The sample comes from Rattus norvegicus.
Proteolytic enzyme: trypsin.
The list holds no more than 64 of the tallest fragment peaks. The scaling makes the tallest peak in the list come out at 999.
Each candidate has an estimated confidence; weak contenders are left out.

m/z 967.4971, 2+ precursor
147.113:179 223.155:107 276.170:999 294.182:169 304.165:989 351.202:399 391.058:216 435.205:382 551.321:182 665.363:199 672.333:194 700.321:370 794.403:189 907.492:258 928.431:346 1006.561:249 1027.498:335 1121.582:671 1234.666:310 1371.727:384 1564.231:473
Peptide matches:
1) [+57.0215]-VFMQHIDVLENSLGFK, 75%
Ion assignments: y1 (147.11), a2 (276.17), y2 (294.18), b2 (304.17), y3 (351.20), b3 (435.21), y5 (551.32), y6 (665.36), a5 (672.33), b5 (700.32), y7 (794.40), y8 (907.49), b7 (928.43), y9 (1006.56), b8 (1027.50), y10 (1121.58), y11 (1234.67), y12 (1371.73)